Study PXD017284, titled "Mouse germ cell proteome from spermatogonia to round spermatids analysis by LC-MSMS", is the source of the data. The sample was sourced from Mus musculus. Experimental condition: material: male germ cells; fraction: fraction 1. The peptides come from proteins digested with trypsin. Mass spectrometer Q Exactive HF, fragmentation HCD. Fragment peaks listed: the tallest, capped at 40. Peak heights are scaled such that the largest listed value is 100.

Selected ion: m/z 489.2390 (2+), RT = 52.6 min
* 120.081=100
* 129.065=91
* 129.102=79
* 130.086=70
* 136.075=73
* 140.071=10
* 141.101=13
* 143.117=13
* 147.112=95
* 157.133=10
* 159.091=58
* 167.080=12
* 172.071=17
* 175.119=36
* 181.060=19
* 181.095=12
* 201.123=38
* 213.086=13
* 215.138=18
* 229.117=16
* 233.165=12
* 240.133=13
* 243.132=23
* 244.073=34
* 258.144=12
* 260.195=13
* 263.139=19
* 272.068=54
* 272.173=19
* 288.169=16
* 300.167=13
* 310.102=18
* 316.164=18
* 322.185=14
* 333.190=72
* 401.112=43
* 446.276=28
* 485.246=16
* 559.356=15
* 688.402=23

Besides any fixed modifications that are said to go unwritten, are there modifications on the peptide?
Yes, namely carbamidomethylation on C2.

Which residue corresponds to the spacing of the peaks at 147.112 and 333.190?
Delta = 186.078; match: tryptophan (W) (residue mass 186.079).

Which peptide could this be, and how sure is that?
EC[Carbamidomethyl]ELLWK, firm

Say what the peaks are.
147.112 = y1, 333.190 = y2, 446.276 = y3, 559.356 = y4, 688.402 = y5, 129.102 = y1-H2O, 130.086 = y1-NH3, 316.164 = y2-NH3, 272.068 = b2-H2O, 401.112 = b3-H2O, 159.091 = imm(W)

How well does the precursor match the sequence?
The m/z should be 489.2417 in theory, so the error is -5.5 ppm.

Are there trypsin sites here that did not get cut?
Missed sites: 0.

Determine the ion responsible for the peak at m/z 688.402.
The m/z 688.402 peak is y5, meaning the last 5 residues (ELLWK), charge 1+.